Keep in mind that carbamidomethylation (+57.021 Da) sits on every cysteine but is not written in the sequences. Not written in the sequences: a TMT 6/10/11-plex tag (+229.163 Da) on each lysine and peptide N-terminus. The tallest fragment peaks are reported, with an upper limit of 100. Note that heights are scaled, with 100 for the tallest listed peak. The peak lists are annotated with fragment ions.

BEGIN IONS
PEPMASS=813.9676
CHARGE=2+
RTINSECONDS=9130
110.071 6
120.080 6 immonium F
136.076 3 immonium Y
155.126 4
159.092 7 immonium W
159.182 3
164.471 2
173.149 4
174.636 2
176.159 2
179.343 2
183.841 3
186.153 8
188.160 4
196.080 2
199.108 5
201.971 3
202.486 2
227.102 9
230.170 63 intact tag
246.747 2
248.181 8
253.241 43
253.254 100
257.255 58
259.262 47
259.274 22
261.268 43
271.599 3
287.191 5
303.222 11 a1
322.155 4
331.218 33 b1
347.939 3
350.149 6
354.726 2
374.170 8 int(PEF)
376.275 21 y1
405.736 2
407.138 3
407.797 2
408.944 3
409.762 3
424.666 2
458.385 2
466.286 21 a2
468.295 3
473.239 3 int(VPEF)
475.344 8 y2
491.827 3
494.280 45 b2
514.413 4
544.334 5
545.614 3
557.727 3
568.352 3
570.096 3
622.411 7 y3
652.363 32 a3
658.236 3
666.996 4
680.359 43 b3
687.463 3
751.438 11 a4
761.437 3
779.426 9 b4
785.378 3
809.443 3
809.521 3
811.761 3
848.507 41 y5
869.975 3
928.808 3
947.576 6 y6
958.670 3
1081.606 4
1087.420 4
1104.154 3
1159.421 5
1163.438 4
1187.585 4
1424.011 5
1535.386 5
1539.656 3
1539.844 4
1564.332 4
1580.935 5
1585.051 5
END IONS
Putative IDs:
1) TYWVPEFVK (0.99)
Precursor mass error: -1.0 ppm; Share of listed intensity explained: 41%; Cleavages seen: 7 of 8; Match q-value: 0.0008; Source protein: Isoleucine--tRNA ligase, cytoplasmic (MGAL_10B019699, A0A8B6DZ60); Location: 434-442

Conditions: Organism(s): Mytilus galloprovincialis. Experimental condition: material: oocytes; multiplexed conditions: seawater control, DMSO 1.5 M, ethylene glycol 1.5 M, each cryoprotectant with flash freezing or monitored slow freezing; fraction: 7. Cleavage enzyme: trypsin. Note that the instrument was LTQ Orbitrap Elite.